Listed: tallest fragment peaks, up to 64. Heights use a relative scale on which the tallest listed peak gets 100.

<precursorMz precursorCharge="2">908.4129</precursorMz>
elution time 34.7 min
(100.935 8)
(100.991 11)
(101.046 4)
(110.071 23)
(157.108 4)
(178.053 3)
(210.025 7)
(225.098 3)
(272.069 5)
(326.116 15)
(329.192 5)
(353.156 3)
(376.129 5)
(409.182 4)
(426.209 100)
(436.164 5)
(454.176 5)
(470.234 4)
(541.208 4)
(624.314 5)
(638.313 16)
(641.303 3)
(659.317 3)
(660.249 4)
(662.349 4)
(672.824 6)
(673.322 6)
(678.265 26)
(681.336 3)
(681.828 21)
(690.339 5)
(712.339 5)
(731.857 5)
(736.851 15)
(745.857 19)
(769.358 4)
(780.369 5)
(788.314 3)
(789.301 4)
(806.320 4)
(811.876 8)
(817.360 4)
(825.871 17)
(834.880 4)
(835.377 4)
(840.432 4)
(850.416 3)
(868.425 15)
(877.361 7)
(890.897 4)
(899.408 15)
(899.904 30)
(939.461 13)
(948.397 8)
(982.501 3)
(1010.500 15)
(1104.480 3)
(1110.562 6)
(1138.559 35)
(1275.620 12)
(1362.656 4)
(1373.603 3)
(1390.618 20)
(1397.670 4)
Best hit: RGPN[Deamidated]GASAGVAAQHSQC[Carbamidomethyl]F (prob. 0.98)
Intensity explained: 83%
Cleavages seen: 12 of 17
Protein match: Pyruvate dehydrogenase E1 component subunit beta, mitochondrial (PDHB, P11177)
Location: 145-162
Organism: Homo sapiens
Observed mass: 1814.811 Da
Order taken from the database: R1-N4, G5-S7
Explained peaks:
(100.935 8) = ?
(100.991 11) = ?
(101.046 4) = ?
(110.071 23) = imm(H)
(157.108 4) = ?
(178.053 3) = ?
(210.025 7) = ?
(225.098 3) = int HS
(272.069 5) = ?
(326.116 15) = y2
(329.192 5) = ?
(353.156 3) = int QHS
(376.129 5) = int SQC[Carbamidomethyl]
(409.182 4) = b4-NH3
(426.209 100) = b4
(436.164 5) = y3-H2O
(454.176 5) = y3
(470.234 4) = b11++
(541.208 4) = y4
(624.314 5) = ?
(638.313 16) = b14++
(641.303 3) = b7
(659.317 3) = ?
(660.249 4) = y5-H2O
(662.349 4) = ?
(672.824 6) = b15-H2O++
(673.322 6) = b15-NH3++
(678.265 26) = y5
(681.336 3) = ?
(681.828 21) = b15++
(690.339 5) = ?
(712.339 5) = b8
(731.857 5) = ?
(736.851 15) = b16-H2O++
(745.857 19) = b16++
(769.358 4) = b9
(780.369 5) = ?
(788.314 3) = y6-H2O
(789.301 4) = y6-NH3
(806.320 4) = y6
(811.876 8) = ?
(817.360 4) = b17-NH3++
(825.871 17) = b17++
(834.880 4) = ?
(835.377 4) = ?
(840.432 4) = a10
(850.416 3) = b10-H2O
(868.425 15) = b10
(877.361 7) = y7
(890.897 4) = ?
(899.408 15) = precursor-H2O++
(899.904 30) = precursor-NH3++
(939.461 13) = b11
(948.397 8) = y8
(982.501 3) = a12
(1010.500 15) = b12
(1104.480 3) = y10
(1110.562 6) = a13
(1138.559 35) = b13
(1275.620 12) = b14
(1362.656 4) = b15
(1373.603 3) = ?
(1390.618 20) = y14
(1397.670 4) = ?

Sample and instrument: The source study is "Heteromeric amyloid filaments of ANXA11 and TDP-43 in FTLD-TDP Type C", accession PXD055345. Species sampled: Homo sapiens. Recorded for this sample: material: prefrontal cortex, sarkosyl-insoluble filament extract; clinical group: FTLD-TDP type C; extract: sarkosyl-insoluble, chymotrypsin digest; fraction: 2. Proteins were proteolysed with chymotrypsin. Instrument = Q Exactive Plus; fragmentation = HCD.